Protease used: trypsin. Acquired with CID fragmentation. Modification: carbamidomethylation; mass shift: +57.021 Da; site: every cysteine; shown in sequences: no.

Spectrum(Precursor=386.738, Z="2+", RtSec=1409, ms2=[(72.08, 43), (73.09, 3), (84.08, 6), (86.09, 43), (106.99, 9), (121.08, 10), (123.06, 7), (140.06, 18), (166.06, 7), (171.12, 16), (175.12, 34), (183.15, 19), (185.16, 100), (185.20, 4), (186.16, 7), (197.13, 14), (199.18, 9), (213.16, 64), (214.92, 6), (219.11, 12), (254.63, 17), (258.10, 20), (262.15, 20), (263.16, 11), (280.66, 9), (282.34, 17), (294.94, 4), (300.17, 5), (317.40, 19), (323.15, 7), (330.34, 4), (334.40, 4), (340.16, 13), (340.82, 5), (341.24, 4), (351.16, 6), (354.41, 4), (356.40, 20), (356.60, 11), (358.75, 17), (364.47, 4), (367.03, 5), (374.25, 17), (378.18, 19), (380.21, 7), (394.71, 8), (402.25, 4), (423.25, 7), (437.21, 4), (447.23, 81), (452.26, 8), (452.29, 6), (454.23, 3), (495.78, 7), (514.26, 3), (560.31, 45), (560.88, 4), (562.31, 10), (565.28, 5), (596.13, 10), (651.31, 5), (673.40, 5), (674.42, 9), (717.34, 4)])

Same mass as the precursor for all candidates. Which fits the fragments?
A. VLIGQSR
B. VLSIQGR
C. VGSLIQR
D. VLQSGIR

It is A, VLIGQSR.

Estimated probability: 95%
Annotation:
185.16 a2
447.23 y4
213.16 b2
560.31 y5
72.08 immonium V
86.09 immonium L/I
175.12 y1
262.15 y2
280.66 y5(2+)
673.40 y6